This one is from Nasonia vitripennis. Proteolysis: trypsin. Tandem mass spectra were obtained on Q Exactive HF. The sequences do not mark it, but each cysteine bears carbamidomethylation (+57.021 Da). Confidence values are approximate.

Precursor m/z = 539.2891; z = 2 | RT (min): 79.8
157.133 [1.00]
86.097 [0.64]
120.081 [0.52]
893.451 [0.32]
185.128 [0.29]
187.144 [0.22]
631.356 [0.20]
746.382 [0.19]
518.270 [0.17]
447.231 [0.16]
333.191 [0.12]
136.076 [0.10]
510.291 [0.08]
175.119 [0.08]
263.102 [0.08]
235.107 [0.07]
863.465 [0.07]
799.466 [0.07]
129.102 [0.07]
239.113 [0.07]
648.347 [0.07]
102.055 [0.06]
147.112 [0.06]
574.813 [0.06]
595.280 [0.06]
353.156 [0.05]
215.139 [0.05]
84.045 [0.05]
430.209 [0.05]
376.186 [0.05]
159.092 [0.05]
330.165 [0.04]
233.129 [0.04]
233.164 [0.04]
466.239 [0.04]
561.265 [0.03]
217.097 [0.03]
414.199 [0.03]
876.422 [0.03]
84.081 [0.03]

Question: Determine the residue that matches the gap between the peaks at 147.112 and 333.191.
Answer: gap=186.079; residue=tryptophan (W); residue mass=186.079

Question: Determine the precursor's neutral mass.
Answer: 1076.564 Da, i.e. (m/z − 1.00728) × 2.

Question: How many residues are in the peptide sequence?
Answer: A total of 9 residues.

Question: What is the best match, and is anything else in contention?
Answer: AIFDIANWK (99%)

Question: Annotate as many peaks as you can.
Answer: 84.081 imm. K-NH3; 86.097 imm. L/I; 120.081 imm. F; 129.102 y1-H2O; 147.112 y1; 157.133 a2; 159.092 imm. W; 185.128 b2; 235.107 int. FD-CO; 263.102 int. FD; 333.191 y2; 376.186 int. IFD; 414.199 int. DIAN; 430.209 y3-NH3; 518.270 y4; 746.382 y6; 876.422 y7-NH3; 893.451 y7

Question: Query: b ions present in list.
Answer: b2.